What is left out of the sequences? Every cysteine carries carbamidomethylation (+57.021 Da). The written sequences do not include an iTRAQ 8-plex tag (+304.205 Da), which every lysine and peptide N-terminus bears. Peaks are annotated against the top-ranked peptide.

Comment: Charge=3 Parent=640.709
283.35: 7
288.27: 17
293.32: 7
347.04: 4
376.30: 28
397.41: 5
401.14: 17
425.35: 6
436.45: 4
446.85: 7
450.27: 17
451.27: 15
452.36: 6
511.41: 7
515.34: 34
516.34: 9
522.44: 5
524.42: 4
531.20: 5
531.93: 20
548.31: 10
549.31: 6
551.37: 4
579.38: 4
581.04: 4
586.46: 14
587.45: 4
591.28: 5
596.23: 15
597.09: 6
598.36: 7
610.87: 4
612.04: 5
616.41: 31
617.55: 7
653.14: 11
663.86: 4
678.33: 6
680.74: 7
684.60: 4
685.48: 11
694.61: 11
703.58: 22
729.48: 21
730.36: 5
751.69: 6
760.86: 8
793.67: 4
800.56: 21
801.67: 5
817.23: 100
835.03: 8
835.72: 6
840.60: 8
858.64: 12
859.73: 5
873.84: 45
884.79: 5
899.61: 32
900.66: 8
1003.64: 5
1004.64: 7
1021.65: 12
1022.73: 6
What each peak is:
- y2 +LR, 288.27
- y4 +NL, 515.34
- y5 +T, 616.41
- y6 +L, 729.48
- y7 +E, 858.64
- y8 +Y, 1021.65
- y8^2, 511.41
- b1 +A, 376.30
- b3 +PL, 586.46
- b4 +V, 685.48
- b5 +D, 800.56
- b6 +V, 899.61
- b7^2 +Y, 531.93
- b8^2 +E, 596.23
- b9^2 +L, 653.14
- b10^2 +T, 703.58
- b12^2 +NL, 817.23
- b13^2 +L, 873.84
- y8-18, 1003.64
- b10-18^2, 694.61
- y4 iso1, 516.34
- y5 iso1, 617.55
- y6 iso1, 730.36
- b5 iso1, 801.67
- y7 iso1, 859.73
- b6 iso1, 900.66
- y8 iso1, 1022.73
Matches:
* APLVDVYELTNLLR	0.99
Molecular formula: C81[13C]7H146N21[15N]O25; Calculated monoisotopic mass: 1919.1035 Da; Matched intensity: 68%; Bonds covered: 11 of 13; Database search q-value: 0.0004; Neutral mass: 1919.105 Da; Stretches of unproven order: P2-L3, N11-L12

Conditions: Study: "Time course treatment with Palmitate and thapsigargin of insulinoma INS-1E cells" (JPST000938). The sample was taken from Rattus rattus. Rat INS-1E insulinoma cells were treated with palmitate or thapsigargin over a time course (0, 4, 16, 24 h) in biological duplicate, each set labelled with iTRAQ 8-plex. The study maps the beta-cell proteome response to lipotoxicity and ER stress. Sample details: material: INS-1E insulinoma cells; strain: INS-1E. Digestion: trypsin. Run on LTQ Orbitrap Velos, fragmented with CID. Low-resolution MS/MS; allow 0.5 m/z on fragment masses.